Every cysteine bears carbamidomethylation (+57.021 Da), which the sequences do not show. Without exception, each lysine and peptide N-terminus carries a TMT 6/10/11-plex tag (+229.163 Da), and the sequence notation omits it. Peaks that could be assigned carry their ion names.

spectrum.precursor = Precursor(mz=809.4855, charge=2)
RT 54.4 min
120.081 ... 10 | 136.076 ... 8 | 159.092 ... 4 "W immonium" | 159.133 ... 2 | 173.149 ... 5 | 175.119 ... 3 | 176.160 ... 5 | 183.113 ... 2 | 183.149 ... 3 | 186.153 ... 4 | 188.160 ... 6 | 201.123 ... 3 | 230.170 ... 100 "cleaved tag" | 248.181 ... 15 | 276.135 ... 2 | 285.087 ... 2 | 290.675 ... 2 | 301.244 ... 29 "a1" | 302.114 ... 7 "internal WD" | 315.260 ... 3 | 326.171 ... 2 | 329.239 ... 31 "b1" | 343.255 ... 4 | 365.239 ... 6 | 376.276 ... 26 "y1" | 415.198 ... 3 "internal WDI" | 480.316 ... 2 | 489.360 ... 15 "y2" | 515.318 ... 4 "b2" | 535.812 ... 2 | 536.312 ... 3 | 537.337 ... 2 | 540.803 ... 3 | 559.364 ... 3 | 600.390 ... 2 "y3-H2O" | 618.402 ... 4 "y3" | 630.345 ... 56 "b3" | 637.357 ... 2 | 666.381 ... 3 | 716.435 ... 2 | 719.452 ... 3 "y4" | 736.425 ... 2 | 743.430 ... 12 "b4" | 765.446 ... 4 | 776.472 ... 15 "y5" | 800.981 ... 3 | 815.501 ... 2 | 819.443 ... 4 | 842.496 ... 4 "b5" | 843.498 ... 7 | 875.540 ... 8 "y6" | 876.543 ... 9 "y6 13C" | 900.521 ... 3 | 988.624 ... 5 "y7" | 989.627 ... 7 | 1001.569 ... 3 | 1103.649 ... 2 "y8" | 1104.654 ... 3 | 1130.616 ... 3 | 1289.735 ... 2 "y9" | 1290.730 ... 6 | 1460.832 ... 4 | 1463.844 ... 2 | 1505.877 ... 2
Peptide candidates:
#1 VWDIVGTELK, 99%
Chemical formula: C70[13C]8H126N14[15N]2O20
Theoretical neutral mass: 1616.9543 Da
Order not fixed by the main ion series: none

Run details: Sample origin: Rattus norvegicus. Sample details: material: whole brain. The protein sample was treated with trypsin for digestion. Instrument and fragmentation method: Orbitrap Fusion, HCD.